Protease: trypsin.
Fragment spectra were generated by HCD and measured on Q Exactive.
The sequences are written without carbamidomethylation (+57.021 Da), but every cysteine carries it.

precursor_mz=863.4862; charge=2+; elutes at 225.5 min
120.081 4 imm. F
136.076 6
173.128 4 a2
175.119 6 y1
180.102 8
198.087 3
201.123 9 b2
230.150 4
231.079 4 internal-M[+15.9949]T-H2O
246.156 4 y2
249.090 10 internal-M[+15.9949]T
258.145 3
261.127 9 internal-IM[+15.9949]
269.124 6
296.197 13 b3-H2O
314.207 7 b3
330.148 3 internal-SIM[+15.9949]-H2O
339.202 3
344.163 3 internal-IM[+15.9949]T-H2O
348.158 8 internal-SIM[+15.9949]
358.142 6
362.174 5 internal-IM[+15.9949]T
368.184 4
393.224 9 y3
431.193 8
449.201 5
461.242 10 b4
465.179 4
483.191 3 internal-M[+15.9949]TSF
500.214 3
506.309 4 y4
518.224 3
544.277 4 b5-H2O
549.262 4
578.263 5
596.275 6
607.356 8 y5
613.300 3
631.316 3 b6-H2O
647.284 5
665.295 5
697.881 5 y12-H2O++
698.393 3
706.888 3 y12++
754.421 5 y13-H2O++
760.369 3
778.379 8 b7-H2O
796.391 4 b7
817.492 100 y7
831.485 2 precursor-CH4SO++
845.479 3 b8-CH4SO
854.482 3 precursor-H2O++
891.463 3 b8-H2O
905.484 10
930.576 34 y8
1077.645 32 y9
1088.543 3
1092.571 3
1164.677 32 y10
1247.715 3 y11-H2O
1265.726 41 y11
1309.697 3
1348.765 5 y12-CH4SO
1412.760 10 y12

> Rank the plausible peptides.
ISIM[+15.9949]TSFLPITLFAR
Chance of being right: 0.99